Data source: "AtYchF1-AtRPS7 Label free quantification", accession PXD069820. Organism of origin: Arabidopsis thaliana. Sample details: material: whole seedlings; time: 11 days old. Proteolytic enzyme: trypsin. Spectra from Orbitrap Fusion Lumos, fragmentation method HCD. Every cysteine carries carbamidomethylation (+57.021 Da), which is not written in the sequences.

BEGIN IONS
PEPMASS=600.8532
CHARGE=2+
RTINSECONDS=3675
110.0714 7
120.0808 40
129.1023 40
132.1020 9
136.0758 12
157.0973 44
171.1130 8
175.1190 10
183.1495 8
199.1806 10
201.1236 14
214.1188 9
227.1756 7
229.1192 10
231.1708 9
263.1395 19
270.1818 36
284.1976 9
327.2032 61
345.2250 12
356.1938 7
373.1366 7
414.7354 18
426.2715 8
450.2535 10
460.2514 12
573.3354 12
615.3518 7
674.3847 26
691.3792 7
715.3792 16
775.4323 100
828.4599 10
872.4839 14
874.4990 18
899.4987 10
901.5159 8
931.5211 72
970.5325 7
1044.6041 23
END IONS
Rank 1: [Carbamyl]-LLGVTTLDVAR
Estimated confidence: good
Precursor error: +3.7 ppm; Backbone bonds with an ion: 9 of 10; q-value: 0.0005; Stretches of unproven order: V9-A10
Ion assignments:
  175.1190 y1
  345.2250 y3
  460.2514 y4
  573.3354 y5
  674.3847 y6
  775.4323 y7
  874.4990 y8
  931.5211 y9
  1044.6041 y10
  157.0973 b1
  270.1818 b2
  327.2032 b3
  426.2715 b4
  129.1023 a1
  171.1130 internal LG
  201.1236 internal VT
  229.1192 internal LD